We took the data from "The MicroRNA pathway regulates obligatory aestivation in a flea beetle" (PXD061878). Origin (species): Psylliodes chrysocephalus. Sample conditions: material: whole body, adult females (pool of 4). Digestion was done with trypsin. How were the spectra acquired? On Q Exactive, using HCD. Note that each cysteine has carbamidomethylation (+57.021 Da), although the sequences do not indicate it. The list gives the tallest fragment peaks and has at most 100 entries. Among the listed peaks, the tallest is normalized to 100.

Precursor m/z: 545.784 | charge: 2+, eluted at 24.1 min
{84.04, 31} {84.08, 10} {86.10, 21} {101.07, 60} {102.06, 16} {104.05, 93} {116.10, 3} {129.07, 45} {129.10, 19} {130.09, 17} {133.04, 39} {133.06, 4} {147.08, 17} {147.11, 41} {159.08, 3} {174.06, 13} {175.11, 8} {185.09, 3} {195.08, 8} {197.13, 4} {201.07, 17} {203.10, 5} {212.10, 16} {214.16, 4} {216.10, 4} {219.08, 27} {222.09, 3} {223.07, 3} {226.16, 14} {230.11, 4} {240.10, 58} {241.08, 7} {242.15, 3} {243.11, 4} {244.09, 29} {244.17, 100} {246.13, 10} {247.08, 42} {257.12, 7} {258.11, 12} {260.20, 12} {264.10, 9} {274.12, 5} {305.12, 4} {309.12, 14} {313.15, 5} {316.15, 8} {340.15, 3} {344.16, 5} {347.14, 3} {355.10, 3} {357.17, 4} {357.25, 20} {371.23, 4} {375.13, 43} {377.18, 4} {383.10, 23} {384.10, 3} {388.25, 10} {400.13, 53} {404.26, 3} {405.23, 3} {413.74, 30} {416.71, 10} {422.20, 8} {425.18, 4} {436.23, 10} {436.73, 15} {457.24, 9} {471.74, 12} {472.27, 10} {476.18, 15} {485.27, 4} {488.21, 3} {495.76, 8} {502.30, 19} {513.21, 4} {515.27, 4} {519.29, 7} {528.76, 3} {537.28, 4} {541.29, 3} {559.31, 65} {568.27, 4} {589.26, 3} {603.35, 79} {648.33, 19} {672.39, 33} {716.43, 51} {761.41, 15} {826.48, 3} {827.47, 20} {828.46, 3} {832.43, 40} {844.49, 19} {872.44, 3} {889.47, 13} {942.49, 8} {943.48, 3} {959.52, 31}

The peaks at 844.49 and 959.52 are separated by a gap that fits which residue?
Gap 115.03: aspartate (D), residue mass 115.03.

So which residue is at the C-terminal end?
The residue is lysine (K).

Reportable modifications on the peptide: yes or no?
No modification to report.

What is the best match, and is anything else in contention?
1. MDQLTNQLK - 99%

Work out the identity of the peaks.
84.04 imm. Q-NH3 | 84.08 imm. K-NH3 | 86.10 imm. L/I | 101.07 imm. Q | 104.05 imm. M | 129.10 y1-H2O | 130.09 y1-NH3 | 147.11 y1 | 219.08 a2 | 247.08 b2 | 260.20 y2 | 344.16 int. TNQ | 347.14 a3 | 357.17 int. DQL | 371.23 y3-NH3 | 375.13 b3 | 388.25 y3 | 413.74 y7-H2O^2+ | 457.24 int. QLTN | 471.74 y8-NH3^2+ | 485.27 y4-NH3 | 488.21 b4 | 502.30 y4 | 537.28 parent-NH3^2+ | 589.26 b5 | 603.35 y5 | 716.43 y6 | 826.48 y7-H2O | 827.47 y7-NH3 | 844.49 y7 | 942.49 y8-NH3 | 959.52 y8
Looks chimeric with: EQCLSDLPK (2+, m/z 545.27): 244.17 y2 | 258.11 b2 | 357.25 y3 | 472.27 y4 | 559.31 y5 | 672.39 y6 | 832.43 y7